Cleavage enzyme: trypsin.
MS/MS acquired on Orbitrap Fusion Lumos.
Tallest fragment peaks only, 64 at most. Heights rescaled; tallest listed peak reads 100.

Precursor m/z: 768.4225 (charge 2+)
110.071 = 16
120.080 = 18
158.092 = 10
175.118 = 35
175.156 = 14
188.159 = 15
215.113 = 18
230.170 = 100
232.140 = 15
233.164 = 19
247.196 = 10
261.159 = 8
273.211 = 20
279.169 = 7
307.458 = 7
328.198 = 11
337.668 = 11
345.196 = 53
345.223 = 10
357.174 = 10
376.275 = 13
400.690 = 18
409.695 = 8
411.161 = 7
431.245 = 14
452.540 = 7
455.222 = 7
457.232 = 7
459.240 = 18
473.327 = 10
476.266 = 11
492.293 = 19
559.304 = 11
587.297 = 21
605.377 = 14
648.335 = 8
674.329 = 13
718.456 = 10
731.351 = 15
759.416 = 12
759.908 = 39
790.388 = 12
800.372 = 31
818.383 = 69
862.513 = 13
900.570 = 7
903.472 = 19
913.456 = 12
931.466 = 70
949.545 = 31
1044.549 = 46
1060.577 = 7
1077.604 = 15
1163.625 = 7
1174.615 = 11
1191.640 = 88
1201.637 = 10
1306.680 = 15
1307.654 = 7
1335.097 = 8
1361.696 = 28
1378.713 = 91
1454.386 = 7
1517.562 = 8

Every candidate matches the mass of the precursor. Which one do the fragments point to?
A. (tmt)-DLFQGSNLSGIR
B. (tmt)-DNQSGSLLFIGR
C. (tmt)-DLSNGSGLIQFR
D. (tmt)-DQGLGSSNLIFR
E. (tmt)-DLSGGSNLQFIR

Best fit: B
Matches (b and y ions) = 4 for A, 17 for B, 3 for C, 3 for D and 3 for E.

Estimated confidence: very strong, 99%
Assignments:
m/z 120.080: imm. F
m/z 158.092: y1-NH3
m/z 175.118: y1
m/z 215.113: y2-NH3
m/z 230.170: whole tag
m/z 232.140: y2
m/z 233.164: internal LF-CO
m/z 261.159: internal LF
m/z 328.198: y3-NH3
m/z 345.196: b1
m/z 345.223: y3
m/z 431.245: a2
m/z 459.240: b2
m/z 492.293: y4
m/z 559.304: a3
m/z 587.297: b3
m/z 605.377: y5
m/z 674.329: b4
m/z 718.456: y6
m/z 731.351: b5
m/z 759.416: prec-H2O²⁺
m/z 759.908: prec-NH3²⁺
m/z 790.388: a6
m/z 800.372: b6-H2O
m/z 818.383: b6
m/z 862.513: y8
m/z 903.472: a7
m/z 913.456: b7-H2O
m/z 931.466: b7
m/z 949.545: y9
m/z 1044.549: b8
m/z 1060.577: y10-NH3
m/z 1077.604: y10